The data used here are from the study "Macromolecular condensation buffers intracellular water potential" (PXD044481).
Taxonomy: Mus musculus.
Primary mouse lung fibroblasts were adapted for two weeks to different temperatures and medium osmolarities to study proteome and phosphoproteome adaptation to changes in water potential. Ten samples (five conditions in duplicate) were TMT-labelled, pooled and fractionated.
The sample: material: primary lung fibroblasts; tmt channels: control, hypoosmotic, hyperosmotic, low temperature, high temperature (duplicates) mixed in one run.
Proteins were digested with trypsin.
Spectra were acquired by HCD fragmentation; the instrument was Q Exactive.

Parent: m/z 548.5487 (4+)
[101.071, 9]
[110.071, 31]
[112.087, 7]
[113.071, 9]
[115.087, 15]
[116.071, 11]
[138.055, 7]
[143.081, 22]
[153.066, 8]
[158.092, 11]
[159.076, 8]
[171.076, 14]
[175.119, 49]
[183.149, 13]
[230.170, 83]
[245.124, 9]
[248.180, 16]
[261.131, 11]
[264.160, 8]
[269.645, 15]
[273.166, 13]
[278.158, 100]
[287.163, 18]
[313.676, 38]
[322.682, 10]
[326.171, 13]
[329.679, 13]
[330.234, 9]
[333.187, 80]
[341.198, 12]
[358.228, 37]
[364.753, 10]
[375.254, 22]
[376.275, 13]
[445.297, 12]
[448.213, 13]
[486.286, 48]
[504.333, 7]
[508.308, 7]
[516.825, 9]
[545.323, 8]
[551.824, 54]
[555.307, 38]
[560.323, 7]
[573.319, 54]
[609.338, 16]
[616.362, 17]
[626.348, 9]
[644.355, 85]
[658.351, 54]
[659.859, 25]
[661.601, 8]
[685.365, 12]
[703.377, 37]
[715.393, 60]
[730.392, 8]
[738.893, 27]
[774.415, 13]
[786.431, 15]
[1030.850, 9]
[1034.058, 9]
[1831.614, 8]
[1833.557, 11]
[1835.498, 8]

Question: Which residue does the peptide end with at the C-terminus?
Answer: Residue: arginine (R).

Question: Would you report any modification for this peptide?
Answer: Yes, the peptide carries a TMT 6/10/11-plex tag on the N-terminus and a TMT 6/10/11-plex tag on K11.

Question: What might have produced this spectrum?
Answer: [TMT6plex]-QQSAAASTDSK[TMT6plex]PIDASR - confident

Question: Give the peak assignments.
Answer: immonium Q 101.071, immonium R-NH3 112.087, internal-AA-CO 115.087, internal-AA 143.081, y_1-NH3 158.092, internal-SA 159.076, y_1 175.119, whole tag 230.170, y_2-NH3 245.124, internal-PID 326.171, y_6++ 329.679, a_1 330.234, y_3 333.187, b_1 358.228, internal-SK[TMT6plex] 445.297, y_4 448.213, b_2 486.286, y_7++ 508.308, a_3 545.323, y_8++ 551.824, b_3-H2O 555.307, internal-DSK[TMT6plex] 560.323, b_3 573.319, y_9++ 609.338, a_4 616.362, b_4-H2O 626.348, b_4 644.355, y_6 658.351, y_10++ 659.859, y_11++ 703.377, b_5 715.393, y_12++ 738.893, y_13++ 774.415, b_6 786.431

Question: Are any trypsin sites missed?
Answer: No, none.

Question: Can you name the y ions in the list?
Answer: y1, y3, y4, y6, y7, y8, y9, y10, y11, y12 and y13.

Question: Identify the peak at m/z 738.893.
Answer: m/z: 738.893 | Ion: y_12++ | Description: the last 12 residues (ASTDSKPIDASR), charge 2+

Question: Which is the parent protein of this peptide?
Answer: Aminoacyl tRNA synthase complex-interacting multifunctional protein 1 (Aimp1, P31230), residues 136 to 152.